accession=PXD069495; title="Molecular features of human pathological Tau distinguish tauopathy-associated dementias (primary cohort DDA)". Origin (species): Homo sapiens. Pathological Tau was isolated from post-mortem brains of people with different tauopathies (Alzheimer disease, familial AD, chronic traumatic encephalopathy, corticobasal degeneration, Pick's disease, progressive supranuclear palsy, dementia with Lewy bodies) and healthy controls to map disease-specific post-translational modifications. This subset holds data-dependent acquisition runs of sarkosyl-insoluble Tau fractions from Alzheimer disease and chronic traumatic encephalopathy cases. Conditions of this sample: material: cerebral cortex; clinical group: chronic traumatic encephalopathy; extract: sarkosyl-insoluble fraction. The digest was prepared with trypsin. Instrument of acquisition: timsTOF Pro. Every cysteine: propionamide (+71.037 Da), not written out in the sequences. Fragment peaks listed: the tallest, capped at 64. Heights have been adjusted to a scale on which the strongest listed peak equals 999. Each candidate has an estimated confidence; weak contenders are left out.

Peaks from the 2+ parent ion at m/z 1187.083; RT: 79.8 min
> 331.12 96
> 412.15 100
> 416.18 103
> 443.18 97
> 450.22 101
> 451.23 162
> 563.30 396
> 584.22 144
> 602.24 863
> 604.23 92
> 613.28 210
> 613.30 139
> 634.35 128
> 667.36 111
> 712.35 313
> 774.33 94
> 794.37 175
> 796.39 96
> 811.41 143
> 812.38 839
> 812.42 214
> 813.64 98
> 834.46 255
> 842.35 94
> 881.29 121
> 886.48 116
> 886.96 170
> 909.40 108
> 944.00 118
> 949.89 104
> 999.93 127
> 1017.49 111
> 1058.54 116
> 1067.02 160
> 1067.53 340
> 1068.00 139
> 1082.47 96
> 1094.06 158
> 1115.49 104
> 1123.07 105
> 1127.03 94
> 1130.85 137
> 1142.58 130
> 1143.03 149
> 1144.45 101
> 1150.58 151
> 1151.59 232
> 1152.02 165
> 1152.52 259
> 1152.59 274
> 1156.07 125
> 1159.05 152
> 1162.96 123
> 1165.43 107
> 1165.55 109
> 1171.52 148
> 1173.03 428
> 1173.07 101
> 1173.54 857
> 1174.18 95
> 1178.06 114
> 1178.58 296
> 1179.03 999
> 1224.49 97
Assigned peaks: 450.22 y4, 563.30 y5, 634.35 y6, 834.46 y8, 886.48 y17 2+, 944.00 y18 2+, 1058.54 y21 2+, 1094.06 y22 2+, 416.18 b5, 602.24 b7, 812.38 b9, 1017.49 y10-NH3, 584.22 b7-H2O, 794.37 b9-H2O, 1178.06 precursor-H2O 2+, 1178.58 precursor-NH3 2+
Call: EGATGADPLPLETSAESLALSESK (confidence 0.90)
Mods: none
Formula: C100H165N25O41
Calculated monoisotopic mass: 2372.1595 Da
Share of listed intensity explained: 32%
Order not shown by the fragments: E1-G2, T4-G5, P8-L9, P10-E16, S17-L18, S21-K24